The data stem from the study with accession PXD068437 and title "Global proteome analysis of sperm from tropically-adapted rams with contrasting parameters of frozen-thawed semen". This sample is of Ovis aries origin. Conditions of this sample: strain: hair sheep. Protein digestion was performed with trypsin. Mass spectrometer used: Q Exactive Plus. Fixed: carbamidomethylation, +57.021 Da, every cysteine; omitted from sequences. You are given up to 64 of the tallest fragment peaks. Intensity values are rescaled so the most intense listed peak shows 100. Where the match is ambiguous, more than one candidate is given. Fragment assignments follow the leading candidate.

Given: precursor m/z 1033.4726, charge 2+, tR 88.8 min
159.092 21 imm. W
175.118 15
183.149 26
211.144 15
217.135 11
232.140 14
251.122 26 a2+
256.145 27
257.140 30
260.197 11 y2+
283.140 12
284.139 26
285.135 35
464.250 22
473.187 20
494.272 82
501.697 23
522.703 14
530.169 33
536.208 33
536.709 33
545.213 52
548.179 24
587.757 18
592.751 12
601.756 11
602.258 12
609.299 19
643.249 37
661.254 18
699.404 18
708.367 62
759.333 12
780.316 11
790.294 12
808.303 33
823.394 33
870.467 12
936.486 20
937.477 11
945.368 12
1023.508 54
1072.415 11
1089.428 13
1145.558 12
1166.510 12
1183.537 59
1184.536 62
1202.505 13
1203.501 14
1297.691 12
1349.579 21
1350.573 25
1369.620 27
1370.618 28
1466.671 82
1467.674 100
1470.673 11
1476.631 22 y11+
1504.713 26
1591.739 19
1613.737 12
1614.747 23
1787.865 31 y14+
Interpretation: MFTPIYDNYMETWNLK
Assignment confidence: 0.30
Alternative assignments: another sequence or form (prob. 0.70)